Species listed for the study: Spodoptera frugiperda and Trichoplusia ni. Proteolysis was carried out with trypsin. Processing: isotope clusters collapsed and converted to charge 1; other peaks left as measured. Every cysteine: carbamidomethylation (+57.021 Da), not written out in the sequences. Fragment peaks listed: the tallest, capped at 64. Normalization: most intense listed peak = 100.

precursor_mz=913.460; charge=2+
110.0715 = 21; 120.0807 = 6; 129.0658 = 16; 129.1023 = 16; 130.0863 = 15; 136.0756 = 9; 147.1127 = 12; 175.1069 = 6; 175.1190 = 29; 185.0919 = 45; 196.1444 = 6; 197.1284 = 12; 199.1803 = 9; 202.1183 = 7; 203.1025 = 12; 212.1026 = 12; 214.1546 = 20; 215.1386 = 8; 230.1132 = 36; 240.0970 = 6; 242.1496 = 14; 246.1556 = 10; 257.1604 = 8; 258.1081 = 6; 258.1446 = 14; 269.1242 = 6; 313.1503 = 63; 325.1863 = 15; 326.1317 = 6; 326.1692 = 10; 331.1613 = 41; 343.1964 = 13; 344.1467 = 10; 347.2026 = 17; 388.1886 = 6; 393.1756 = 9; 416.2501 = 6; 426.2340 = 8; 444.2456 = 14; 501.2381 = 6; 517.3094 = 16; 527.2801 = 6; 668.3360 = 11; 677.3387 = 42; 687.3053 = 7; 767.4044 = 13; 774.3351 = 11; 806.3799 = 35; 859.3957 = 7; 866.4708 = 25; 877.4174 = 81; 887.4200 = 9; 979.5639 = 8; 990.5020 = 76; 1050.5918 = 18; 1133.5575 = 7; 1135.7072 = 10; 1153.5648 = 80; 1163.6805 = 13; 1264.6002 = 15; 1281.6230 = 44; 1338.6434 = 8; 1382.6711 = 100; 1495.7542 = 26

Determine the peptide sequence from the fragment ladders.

The precursor has m/z 913.460 and charge 2+, which gives a neutral mass of 1824.905 Da.

y ladder (C-terminus first), start = water + proton (19.018):
y1 175.1190: +156.1012 = R
y2 246.1556: +71.0366 = A
y3 347.2026: +101.0470 = T
y5 517.3094: +170.1068 = a gap consistent with A + V, or G + L/I
y6 677.3387: +160.0293 = C(+57.02)
y7 806.3799: +129.0412 = E
y8 877.4174: +71.0375 = A
y9 990.5020: +113.0846 = L/I
y10 1153.5648: +163.0628 = Y
y11 1281.6230: +128.0582 = Q
y12 1382.6711: +101.0481 = T
y13 1495.7542: +113.0831 = L/I
Gap between the last y ion and the whole peptide (MH+): 330.16 = residues left unassigned

b series read N-terminus first; origin at a proton (1.007):
b2 203.1025: +202.0952 = a gap consistent with A + M, or T + T
b3 331.1613: +128.0588 = Q
b4 444.2456: +113.0843 = L/I

Putting the steps together: <202.0952>QLTQYLAEC<170.1068>TAR. This is not a full sequence. Any L could be I.

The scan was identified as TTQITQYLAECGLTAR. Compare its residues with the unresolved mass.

- TT: calculated 202.095, observed 202.0952
- GL: calculated 170.106, observed 170.1068
The whole peptide comes to 1824.904 Da, against 1824.905 measured.

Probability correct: 0.99
Ions assigned:
y1+	175.12
y2+	246.16
y3+	347.20
y5+	517.31
y6+	677.34
y7+	806.38
y8+	877.42
y9+	990.50
y10+	1153.56
y11+	1281.62
y12+	1382.67
y13+	1495.75
b2+	203.10
b3+	331.16
b4+	444.25
y11-NH3+	1264.60
b2-H2O+	185.09
b3-H2O+	313.15
b4-H2O+	426.23
b5-H2O+	527.28
a2+	175.11
a4+	416.25
IT-H2O internal	197.13
TQ-CO internal	202.12
TQ-H2O internal	212.10
QI-CO internal	214.15
IT internal	215.14
TQ internal	230.11
QI internal	242.15
TQI-H2O internal	325.19
TQI internal	343.20
TQY internal	393.18
Y immonium	136.08